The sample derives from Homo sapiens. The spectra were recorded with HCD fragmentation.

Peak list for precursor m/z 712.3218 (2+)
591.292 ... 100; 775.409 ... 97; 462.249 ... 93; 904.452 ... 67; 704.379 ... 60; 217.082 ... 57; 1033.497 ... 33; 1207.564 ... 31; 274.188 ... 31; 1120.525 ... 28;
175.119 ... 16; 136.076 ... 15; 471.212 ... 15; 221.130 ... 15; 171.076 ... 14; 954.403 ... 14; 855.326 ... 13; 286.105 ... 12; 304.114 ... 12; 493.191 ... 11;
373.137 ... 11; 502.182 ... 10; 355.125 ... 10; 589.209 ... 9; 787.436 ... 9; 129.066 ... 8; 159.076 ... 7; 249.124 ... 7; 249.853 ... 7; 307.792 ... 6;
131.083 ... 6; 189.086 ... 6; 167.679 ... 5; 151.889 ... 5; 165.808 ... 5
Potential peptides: {"TDSSEEALEGMVR": "almost certain, 99%"}
Formula: C56H94N16O25S
Theoretical neutral mass: 1422.6297 Da
Error: -0.4 ppm
Backbone bonds with an ion: 10 of 12
Source protein: Connector enhancer of kinase suppressor of ras 1 (CNKSR1, Q969H4)
Position in protein: 570-582
Species: Homo sapiens
Order not fixed by the main ion series: T1-D2, G10-M11
Annotation: y1+ = 175.119 | a2+ = 189.086 | b2+ = 217.082 | y2+ = 274.188 | b3-H2O+ = 286.105 | b3+ = 304.114 | b4-H2O+ = 373.137 | y4+ = 462.249 | b5-H2O+ = 502.182 | y5+ = 591.292 | y6+ = 704.379 | y7+ = 775.409 | y8+ = 904.452 | y9+ = 1033.497 | y10+ = 1120.525 | y11+ = 1207.564